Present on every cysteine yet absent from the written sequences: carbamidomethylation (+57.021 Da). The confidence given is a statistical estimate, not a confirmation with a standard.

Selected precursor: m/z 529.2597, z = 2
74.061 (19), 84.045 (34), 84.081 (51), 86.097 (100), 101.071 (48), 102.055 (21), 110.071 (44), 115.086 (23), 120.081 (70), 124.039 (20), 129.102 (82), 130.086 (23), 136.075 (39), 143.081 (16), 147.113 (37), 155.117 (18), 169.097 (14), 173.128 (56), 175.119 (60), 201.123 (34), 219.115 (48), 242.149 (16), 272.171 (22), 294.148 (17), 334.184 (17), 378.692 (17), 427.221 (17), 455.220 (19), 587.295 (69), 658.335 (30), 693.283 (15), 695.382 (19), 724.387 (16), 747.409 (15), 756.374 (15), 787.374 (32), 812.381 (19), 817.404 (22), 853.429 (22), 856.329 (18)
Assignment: AAQEAPSMPR, 99%
Theoretical neutral mass: 1056.5022 Da
Precursor neutral mass: 1056.505 Da
What each peak is:
imm. E-H2O: 84.045
imm. Q: 101.071
imm. E: 102.055
a2+: 115.086
b2+: 143.081
y1+: 175.119
y2+: 272.171
y5++: 294.148
y5+: 587.295
y6+: 658.335
y7+: 787.374

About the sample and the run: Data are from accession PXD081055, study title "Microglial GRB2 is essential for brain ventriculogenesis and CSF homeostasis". The sample is from Mus musculus. The sample: material: whole brain; genotype: wild type (Grb2 fl/fl control). Cleaved with trypsin. Which instrument and fragmentation? Q Exactive Plus and HCD.